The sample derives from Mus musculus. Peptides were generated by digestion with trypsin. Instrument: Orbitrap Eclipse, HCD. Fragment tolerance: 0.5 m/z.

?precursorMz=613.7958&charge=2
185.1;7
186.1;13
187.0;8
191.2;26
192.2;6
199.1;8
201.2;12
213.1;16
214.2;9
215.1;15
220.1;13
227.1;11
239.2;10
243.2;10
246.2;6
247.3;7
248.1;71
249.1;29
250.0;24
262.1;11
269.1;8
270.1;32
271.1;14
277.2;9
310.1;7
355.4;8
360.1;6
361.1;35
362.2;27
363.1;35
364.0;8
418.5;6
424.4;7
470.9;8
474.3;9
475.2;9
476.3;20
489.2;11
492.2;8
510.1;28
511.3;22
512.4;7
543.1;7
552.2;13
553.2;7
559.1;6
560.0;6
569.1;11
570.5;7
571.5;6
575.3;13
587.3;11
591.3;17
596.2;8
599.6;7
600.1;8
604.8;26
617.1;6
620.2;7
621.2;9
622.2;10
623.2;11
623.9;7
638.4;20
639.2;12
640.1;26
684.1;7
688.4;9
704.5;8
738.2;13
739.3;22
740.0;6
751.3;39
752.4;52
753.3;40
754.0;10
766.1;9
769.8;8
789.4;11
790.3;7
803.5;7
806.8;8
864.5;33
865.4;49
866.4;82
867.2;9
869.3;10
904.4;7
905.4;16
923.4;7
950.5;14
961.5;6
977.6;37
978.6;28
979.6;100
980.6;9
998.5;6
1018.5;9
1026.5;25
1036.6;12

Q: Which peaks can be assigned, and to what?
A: 979.6 (y8), 866.4 (b7), 248.1 (b2 or y2), 752.4 (y6), 865.4 (y7), 751.3 (b6), 361.1 (y3), 362.2 (b3), 604.8 (p-18^2), 476.3 (y4), 220.1 (a2), 587.3 (y5-18), 622.2 (b5), 475.2 (b4), 980.6 (y8 iso1)

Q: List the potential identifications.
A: C(cam)SNLFEDLTK
Conf.: strong, 90%